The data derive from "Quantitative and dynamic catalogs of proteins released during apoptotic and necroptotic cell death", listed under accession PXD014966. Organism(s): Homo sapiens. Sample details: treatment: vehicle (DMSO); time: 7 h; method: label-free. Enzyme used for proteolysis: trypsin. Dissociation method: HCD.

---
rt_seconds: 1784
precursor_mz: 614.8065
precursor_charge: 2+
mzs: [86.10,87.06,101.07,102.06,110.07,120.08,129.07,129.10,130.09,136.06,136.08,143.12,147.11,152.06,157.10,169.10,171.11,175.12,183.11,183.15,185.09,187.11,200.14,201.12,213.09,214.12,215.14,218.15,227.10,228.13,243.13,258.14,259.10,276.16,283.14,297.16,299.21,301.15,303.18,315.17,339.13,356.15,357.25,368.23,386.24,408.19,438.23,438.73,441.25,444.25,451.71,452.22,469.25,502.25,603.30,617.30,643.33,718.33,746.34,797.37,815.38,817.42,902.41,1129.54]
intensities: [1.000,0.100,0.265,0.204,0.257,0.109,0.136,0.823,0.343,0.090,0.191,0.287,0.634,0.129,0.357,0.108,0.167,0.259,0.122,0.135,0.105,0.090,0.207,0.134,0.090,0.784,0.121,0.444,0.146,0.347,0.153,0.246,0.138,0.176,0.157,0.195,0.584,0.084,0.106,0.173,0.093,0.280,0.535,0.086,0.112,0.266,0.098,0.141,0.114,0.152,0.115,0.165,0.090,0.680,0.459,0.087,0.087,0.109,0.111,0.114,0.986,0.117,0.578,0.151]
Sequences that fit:
* VGGLSPDTPEEK (prob. 0.99)
Modifications: none; Molecular formula: C52H85N13O21; Monoisotopic mass: 1227.5983 Da; Precursor mass error: +0.1 ppm; Intensity explained: 60%; Bonds covered: 10 of 11; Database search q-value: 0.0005; Protein: Heterogeneous nuclear ribonucleoprotein D0 (HNRNPD, Q14103); Residues: 186-197; Protein's organism: Homo sapiens; Measured neutral mass: 1227.598 Da
Assigned peaks:
86.10 → imm. L/I
815.38 → y7+
129.10 → a2+
214.12 → b3+
502.25 → y4+
147.11 → y1+
902.41 → y8+
603.30 → y5+
157.10 → b2+
228.13 → internal GGL
130.09 → y1-NH3+
143.12 → internal GL-CO
408.19 → y7++
258.14 → y2-H2O+
102.06 → imm. E
276.16 → y2+
315.17 → internal GGLS
171.11 → internal GL
1129.54 → y11+
227.10 → internal PE
201.12 → internal LS
183.11 → internal LS-H2O
451.71 → y8++
797.37 → y7-H2O+
718.33 → y6+
185.09 → internal SP
213.09 → internal PD